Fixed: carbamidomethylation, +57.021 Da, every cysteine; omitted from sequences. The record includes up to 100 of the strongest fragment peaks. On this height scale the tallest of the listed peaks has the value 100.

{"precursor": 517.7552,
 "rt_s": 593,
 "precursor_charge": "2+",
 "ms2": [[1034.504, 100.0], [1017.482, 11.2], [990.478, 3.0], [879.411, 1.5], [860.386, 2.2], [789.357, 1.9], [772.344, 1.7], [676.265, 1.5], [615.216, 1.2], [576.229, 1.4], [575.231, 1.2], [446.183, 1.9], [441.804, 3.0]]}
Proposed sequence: RCEETLAR
Estimated confidence: 90%
Explained intensity: 84% | Backbone bonds with an ion: 5 of 7 | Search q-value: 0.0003 | Protein: Uncharacterized protein (CCNA_02764, A0A0H3C9X9) | Order not fixed by the main ion series: R1-E3
Fragment assignments: 446.18: b(3); 575.23: b(4); 676.27: b(5); 772.34: b(6)-NH3; 789.36: b(6); 860.39: b(7); 1034.50: precursor

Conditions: The sample was sourced from Caulobacter vibrioides NA1000. Recorded for this sample: strain: NA1000; medium: PYE. Digestion enzyme: trypsin. For these measurements the instrument was timsTOF Pro.